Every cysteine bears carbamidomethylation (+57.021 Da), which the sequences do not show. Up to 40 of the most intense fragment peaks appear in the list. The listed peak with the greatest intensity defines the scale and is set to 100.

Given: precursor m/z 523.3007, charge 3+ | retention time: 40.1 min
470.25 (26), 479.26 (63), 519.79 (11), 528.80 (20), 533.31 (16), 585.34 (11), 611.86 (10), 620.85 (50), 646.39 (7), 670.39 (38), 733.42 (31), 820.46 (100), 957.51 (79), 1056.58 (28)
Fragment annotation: y9-H2O++ = 470.25, y9++ = 479.26, y10-H2O++ = 519.79, y10++ = 528.80, y5+ = 533.31, y11++ = 585.34, y12-H2O++ = 611.86, y12++ = 620.85, y6+ = 646.39, y13++ = 670.39, y7+ = 733.42, y8+ = 820.46, y9+ = 957.51, y10+ = 1056.58
Peptide: DLVAIVHSSLLGTSR
Chance of being right: 0.99
Not ruled out: none
Chemical formula: C68H118N20O22; Intensity explained: 100%; Bonds covered: 9 of 14; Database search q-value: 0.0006; Observed mass: 1566.880 Da; Residues the ladder does not order: D1-L2, L11-R15

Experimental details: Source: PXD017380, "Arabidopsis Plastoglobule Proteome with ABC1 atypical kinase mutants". The sample was prepared from Arabidopsis thaliana. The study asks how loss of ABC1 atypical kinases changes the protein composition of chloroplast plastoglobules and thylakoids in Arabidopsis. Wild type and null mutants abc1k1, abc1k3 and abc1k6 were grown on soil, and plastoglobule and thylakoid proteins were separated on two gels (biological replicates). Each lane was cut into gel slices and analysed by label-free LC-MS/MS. Sample conditions: strain: Col-0; time: 2.5 weeks growth; medium: soil, 16 hour photoperiod. Cleaved with trypsin. The instrument used was Q Exactive.